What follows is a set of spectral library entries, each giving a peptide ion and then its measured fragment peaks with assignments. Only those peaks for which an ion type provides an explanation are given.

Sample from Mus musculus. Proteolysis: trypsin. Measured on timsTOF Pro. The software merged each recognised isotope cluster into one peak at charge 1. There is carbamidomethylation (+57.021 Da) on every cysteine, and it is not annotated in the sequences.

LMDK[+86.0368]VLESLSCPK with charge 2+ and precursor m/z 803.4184
(244.162,1) = y2
(360.160,2) = b3
(404.197,3) = y3
(461.203,2) = internal-MDK[+86.0368]
(491.229,5) = y4
(542.320,4) = internal-DK[+86.0368]VL
(546.299,3) = a4
(556.338,2) = internal-K[+86.0368]VLE
(574.289,10) = b4
(673.358,16) = b5
(691.344,13) = y6
(786.442,5) = b6
(820.388,17) = y7
(897.482,2) = b7-H2O
(915.477,5) = b7
(933.471,34) = y8
(1002.513,1) = b8
(1032.540,14) = y9
(1097.587,1) = b9-H2O
(1344.649,1) = b11-H2O
(1361.697,10) = y11
(1605.828,100) = prec
Probability: 90%

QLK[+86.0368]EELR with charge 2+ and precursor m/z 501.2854
(214.156,2) = a2
(288.202,10) = y2
(380.714,3) = y5^2
(417.248,30) = y3
(439.256,20) = b3-NH3
(456.283,3) = b3
(528.278,9) = y4-H2O
(546.288,100) = y4
(568.299,7) = b4-NH3
(696.362,3) = b5-H2O
(697.347,7) = b5-NH3
(742.413,10) = y5-H2O
(760.420,83) = y5
(873.504,20) = y6
(1001.563,86) = prec
Probability: 90%